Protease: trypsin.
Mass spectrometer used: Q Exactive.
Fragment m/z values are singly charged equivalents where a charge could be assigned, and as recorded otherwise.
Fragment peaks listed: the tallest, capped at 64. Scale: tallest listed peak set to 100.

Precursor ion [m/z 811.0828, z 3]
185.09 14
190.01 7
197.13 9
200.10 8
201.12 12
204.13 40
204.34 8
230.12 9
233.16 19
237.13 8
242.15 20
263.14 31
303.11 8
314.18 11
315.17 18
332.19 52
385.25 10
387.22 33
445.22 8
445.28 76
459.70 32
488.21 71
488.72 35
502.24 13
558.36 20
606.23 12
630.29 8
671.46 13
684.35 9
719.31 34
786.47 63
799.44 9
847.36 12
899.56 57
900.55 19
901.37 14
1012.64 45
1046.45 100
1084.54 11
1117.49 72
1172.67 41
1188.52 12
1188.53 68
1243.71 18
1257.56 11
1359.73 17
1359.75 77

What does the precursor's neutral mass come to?
From (m/z − 1.00728) × 3 we get 2430.227 Da.

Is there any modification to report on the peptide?
Yes, the peptide carries carbamidomethylation on C4 and carbamidomethylation on C14.

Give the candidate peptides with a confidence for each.
QTSC(+57.02)ELQAGAAAAC(+57.02)LLDLIIQGK
Conf.: almost certain, 99%

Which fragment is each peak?
- 204.13: y2
- 332.19: y3
- 445.28: y4
- 558.36: y5
- 671.46: y6
- 786.47: y7
- 899.56: y8
- 1012.64: y9
- 1172.67: y10
- 1243.71: y11
- 230.12: b2
- 606.23: b5
- 719.31: b6
- 847.36: b7
- 1046.45: b10
- 1117.49: b11
- 1188.53: b12
- 314.18: y3-H2O
- 315.17: y3-NH3
- 901.37: b8-NH3
- 200.10: internal QA
- 242.15: internal LQ
- 303.11: internal AAC(+57.02)
- 502.24: internal C(+57.02)LLD